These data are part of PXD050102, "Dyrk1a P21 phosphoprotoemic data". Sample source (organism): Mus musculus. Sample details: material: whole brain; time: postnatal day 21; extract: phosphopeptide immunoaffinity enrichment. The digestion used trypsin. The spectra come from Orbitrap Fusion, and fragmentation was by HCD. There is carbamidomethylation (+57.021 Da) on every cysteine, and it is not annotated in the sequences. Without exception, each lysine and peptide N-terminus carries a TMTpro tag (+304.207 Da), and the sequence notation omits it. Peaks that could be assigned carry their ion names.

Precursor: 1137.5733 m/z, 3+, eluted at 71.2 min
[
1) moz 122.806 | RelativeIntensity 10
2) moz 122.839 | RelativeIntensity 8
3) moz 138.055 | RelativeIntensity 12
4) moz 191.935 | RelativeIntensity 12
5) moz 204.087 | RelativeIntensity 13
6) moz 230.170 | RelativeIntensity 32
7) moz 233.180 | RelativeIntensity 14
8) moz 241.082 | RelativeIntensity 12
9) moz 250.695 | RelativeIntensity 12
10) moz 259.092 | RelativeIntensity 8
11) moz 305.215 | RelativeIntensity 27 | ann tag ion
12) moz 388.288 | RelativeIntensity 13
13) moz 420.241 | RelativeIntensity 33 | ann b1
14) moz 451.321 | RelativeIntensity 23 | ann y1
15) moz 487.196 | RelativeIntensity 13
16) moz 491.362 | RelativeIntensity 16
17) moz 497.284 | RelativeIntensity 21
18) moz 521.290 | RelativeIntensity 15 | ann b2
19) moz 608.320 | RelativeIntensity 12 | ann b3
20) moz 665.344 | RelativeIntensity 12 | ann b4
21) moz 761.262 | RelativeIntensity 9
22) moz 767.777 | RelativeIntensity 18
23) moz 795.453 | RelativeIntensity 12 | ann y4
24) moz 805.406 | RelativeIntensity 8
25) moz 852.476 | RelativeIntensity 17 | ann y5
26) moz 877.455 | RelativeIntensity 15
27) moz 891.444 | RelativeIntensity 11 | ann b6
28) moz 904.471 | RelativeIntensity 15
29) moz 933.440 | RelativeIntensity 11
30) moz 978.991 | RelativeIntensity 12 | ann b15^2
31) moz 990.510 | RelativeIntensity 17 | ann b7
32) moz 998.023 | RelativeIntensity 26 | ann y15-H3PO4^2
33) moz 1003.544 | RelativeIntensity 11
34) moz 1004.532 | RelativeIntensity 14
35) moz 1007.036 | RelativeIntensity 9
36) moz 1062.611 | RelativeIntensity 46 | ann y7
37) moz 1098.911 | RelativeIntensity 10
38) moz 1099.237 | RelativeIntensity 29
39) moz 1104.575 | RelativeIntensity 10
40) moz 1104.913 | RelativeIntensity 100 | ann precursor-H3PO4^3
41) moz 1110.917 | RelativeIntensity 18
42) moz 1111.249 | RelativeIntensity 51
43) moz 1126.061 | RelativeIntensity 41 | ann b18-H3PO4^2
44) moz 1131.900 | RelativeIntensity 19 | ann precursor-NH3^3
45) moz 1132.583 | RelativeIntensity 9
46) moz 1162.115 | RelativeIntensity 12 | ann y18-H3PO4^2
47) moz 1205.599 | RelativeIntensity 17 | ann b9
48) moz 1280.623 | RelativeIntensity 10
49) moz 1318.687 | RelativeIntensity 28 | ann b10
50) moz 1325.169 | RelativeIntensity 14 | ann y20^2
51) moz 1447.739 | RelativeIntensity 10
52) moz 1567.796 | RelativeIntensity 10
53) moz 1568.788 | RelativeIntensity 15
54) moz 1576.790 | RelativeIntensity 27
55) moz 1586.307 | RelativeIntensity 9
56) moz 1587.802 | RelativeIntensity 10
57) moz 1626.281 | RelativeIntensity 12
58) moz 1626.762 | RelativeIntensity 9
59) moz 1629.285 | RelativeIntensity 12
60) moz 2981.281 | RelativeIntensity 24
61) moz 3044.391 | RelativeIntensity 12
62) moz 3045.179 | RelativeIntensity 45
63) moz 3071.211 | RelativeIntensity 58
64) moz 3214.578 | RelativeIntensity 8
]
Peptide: DTSGPEVSQIPCRPQPQS[Phospho]PLGSQEK (near certain)
Modifications: phosphorylation on S18 | Calculated monoisotopic mass: 3409.6834 Da | Precursor error: +4.3 ppm | Intensity explained: 41% | Cleavages seen: 14 of 24 | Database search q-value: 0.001 | Species: Mus musculus | Neutral mass: 3409.698 Da | Peptide ends: one end was not made by the enzyme | Order taken from the database: S8-Q9, P11-Q15, P16-S18, P19-L20, S22-E24